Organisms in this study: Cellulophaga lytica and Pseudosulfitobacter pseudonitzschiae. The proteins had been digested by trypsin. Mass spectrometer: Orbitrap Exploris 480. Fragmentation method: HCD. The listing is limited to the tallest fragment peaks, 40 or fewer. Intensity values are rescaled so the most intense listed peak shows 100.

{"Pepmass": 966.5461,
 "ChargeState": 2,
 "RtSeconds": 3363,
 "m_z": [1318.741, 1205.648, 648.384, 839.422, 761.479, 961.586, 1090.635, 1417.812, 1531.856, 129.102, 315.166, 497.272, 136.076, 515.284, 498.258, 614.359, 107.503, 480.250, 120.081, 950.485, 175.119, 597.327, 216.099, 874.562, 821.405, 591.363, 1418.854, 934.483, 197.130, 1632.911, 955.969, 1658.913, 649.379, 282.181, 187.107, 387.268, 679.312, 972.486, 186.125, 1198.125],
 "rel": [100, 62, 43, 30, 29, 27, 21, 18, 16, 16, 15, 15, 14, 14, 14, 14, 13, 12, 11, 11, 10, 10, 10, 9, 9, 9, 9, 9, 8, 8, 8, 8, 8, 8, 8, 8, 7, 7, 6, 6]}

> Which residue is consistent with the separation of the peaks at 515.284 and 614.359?
Measured gap 99.075 versus residue mass 99.068: a match to valine (V).

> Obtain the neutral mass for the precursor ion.
The value is 1931.078 Da, the product of (m/z − 1.00728) and 2.

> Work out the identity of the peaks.
175.12 = y1 +R | 387.27 = y3 +VL | 591.36 = y5 +GF | 648.38 = y6 +G | 761.48 = y7 +I | 874.56 = y8 +I | 961.59 = y9 +S | 1090.64 = y10 +E | 1205.65 = y11 +D | 1318.74 = y12 +I | 1417.81 = y13 +V | 1531.86 = y14 +N | 1632.91 = y15 +T | 187.11 = b2 +VS | 515.28 = b5 +ITN | 614.36 = b6 +V | 282.18 = b3-H2O | 497.27 = b5-H2O | 498.26 = b5-NH3 | 597.33 = b6-NH3 | 216.10 = internal-TN | 315.17 = internal-TNV | 120.08 = F immonium

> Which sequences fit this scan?
VSITNVIDESIIGGFVLR - almost certain

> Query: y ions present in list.
y1, y3, y5, y6, y7, y8, y9, y10, y11, y12, y13, y14 and y15.

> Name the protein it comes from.
ATP synthase subunit delta (atpH, F0RHV4, Cellulophaga lytica), residues 137 to 154.

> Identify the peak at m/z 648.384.
The signal at m/z 648.384 is annotated y6: the last 6 residues (GGFVLR), charge 1+.

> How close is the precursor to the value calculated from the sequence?
theoretical_mz=966.5437; error=+2.5 ppm.